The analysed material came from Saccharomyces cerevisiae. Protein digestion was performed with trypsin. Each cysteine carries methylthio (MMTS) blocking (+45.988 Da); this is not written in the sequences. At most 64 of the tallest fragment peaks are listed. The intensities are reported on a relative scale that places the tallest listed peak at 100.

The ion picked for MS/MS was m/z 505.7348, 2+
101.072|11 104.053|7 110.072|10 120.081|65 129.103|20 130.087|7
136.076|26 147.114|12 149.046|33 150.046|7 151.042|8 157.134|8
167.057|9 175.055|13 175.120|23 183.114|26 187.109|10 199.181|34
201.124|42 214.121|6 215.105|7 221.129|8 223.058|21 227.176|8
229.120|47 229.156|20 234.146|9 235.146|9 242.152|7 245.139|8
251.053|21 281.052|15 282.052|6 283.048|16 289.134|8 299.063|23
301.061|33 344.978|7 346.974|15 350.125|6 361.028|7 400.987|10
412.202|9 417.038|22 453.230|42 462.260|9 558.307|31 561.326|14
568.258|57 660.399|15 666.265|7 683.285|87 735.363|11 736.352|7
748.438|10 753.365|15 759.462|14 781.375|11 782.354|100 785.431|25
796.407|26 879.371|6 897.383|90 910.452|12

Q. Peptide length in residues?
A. Number of residues: 8.

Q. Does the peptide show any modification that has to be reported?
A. No modifications to list.

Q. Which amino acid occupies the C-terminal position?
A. R = arginine.

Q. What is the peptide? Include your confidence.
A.
1. LDVDDFMR	confident

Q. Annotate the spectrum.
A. 175.120 y1, 453.230 y3, 568.258 y4, 683.285 y5, 782.354 y6, 897.383 y7, 229.120 b2, 289.134 y2-NH3, 666.265 y5-NH3, 879.371 y7-H2O, 201.124 a2, 187.109 internal DV-CO, 215.105 internal DV, 104.053 M immonium, 120.081 F immonium

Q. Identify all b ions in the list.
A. b2.

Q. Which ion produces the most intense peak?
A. m/z 782.354 is identified as y6, representing the last 6 residues (VDDFMR), charge 1+.